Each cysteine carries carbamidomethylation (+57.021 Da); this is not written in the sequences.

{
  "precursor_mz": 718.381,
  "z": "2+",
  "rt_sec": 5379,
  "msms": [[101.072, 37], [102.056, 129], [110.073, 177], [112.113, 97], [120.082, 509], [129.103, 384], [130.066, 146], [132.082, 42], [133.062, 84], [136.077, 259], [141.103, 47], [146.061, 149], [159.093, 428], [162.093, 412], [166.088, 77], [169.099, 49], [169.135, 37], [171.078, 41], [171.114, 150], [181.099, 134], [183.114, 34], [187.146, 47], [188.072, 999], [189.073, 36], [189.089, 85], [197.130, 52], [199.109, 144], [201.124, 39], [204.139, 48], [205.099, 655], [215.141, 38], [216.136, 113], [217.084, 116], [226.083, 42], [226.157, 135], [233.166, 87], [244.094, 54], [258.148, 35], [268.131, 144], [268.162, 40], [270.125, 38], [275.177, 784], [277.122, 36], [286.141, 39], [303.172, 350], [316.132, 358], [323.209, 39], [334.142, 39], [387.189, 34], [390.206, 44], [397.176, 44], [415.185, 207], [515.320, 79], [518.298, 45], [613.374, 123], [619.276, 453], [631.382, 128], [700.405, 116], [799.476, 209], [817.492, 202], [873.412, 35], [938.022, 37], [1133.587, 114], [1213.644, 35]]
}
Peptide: [+26.0157]-LYSKLSVPTSEW (90%)
Calculated mass: 1434.7395 Da | Bond coverage: 7 of 11 | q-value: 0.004 | From protein: Immunoglobulin heavy constant mu (IGHM, G1THZ6) | Measured neutral mass: 1434.747 Da | Stretches of unproven order: L1-Y2, S6-V7, P8-S10
Interpreted peaks: 275.177 (a2) | 205.099 (y1) | 619.276 (y5) | 159.093 (Imm-W) | 316.132 (y2-H2O) | 303.172 (b2) | 136.077 (Imm-Y) | 799.476 (b7-H2O) | 415.185 (int PTSE) | 817.492 (b7) | 171.114 (int PT-CO) | 199.109 (int PT) | 268.131 (int PTS-H2O) | 181.099 (int PT-H2O) | 102.056 (Imm-E) | 631.382 (b5) | 613.374 (b5-H2O) | 700.405 (b6-H2O) | 217.084 (int SE) | 1133.587 (y10) | 216.136 (int SK) | 112.113 (a1) | 189.089 (int TS) | 197.130 (int VP) | 518.298 (b4) | 390.206 (b3) | 171.078 (int TS-H2O) | 201.124 (int LS) | 286.141 (int PTS) | 334.142 (y2) | 169.135 (int VP-CO) | 1213.644 (b11-H2O) | 183.114 (int LS-H2O)

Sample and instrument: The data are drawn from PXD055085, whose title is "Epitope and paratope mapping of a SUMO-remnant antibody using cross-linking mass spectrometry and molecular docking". The sample under study is from Oryctolagus sp. 'Rabbit_OD'. Sample conditions: material: purified SUMO-remnant antibody; treatment: cross-linked with NQTGG peptide (DSS). The protein sample was treated with chymotrypsin for digestion.